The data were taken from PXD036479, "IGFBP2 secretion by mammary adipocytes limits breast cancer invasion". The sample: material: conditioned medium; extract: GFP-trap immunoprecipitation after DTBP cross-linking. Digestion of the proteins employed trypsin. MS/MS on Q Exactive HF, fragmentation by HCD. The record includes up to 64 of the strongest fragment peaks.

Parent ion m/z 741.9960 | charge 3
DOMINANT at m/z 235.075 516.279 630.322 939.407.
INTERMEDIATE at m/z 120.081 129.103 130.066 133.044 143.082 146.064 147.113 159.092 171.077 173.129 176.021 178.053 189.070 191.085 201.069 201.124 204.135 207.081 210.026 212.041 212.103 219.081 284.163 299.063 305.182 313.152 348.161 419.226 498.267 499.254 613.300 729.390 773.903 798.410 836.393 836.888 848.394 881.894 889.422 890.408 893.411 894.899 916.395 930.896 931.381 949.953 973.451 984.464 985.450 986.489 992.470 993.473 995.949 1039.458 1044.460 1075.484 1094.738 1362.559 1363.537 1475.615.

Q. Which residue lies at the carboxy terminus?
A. Lysine, written K.

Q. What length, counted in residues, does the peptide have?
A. It contains 19 residues.

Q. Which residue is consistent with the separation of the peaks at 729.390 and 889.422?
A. Here the gap is 160.032, a match for cysteine (C) with carbamidomethylation with its residue mass of 160.031.

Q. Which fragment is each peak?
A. 147.113 y1 | 204.135 y2 | 305.182 y3 | 419.226 y4 | 516.279 y5 | 630.322 y6 | 729.390 y7 | 889.422 y8 | 881.894 y15(2+) | 235.075 b2 | 348.161 b3 | 129.103 y1-H2O | 498.267 y5-H2O | 499.254 y5-NH3 | 613.300 y6-NH3 | 171.077 b2-CH4SO | 284.163 b3-CH4SO | 207.081 a2 | 173.129 internal-SL-CO | 201.124 internal-SL | 212.103 internal-NP | 313.152 internal-PNT | 133.044 Imm-C(cam) | 159.092 Imm-W

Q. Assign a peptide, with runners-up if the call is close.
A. M(+15.99)SLNGQRGEC(+57.02)WC(+57.02)VNPNTGK
Conf.: 98%

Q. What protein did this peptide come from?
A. Insulin-like growth factor-binding protein 2 (IGFBP2, P18065), residues 274 to 292.

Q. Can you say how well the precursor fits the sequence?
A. Error +1.9 ppm vs. calculated m/z 741.9946.

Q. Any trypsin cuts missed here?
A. 1, located after R7.